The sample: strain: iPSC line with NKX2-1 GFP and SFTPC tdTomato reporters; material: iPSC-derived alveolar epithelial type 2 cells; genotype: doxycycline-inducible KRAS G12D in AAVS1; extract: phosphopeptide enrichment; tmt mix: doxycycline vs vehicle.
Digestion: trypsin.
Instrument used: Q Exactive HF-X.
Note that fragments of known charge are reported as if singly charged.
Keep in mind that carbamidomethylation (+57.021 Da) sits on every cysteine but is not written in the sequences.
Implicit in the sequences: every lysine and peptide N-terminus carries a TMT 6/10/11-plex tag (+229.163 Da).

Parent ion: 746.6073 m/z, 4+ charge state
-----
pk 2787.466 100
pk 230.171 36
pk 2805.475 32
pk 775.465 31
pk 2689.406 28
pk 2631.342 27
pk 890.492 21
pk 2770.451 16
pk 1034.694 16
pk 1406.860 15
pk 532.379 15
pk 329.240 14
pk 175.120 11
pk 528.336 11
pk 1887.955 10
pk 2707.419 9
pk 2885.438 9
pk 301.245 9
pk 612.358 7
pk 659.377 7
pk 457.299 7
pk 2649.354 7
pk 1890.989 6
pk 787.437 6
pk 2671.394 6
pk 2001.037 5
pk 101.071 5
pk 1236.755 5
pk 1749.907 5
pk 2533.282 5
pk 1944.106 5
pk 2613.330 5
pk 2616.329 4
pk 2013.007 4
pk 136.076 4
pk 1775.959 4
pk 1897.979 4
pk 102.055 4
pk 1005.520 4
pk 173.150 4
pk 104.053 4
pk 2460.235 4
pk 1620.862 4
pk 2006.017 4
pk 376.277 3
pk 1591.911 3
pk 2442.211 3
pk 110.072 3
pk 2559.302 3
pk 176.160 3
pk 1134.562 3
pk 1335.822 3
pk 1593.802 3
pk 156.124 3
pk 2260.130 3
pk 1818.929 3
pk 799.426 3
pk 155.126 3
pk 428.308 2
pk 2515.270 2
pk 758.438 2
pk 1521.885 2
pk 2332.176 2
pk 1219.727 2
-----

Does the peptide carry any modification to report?
Yes. Mods: phosphorylation on S7 and phosphorylation on S8.

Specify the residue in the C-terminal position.
Arginine (R)

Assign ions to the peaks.
| m/z | ion |
|---|---|
| 175.12 | y1 +R |
| 532.38 | y2 +K |
| 775.47 | y4 +NE |
| 890.49 | y5 +D |
| 1005.52 | y6 +D |
| 1134.56 | y7 +E |
| 1620.86 | y9 +KE |
| 1749.91 | y10 +E |
| 329.24 | b1 +V |
| 457.30 | b2 +Q |
| 528.34 | b3 +A |
| 659.38 | b4 +M |
| 787.44 | b5 +Q |
| 758.44 | y4-NH3 |
| 1818.93 | y11-H3PO4 |
| 301.25 | a1 |
| 101.07 | immonium Q |
| 102.06 | immonium E |
| 104.05 | immonium M |
| 230.17 | intact tag |

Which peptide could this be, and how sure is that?
VQAMQIS[+79.9663]S[+79.9663]EKEEDDNEKR [almost certain]

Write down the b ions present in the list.
b1, b2, b3, b4 and b5.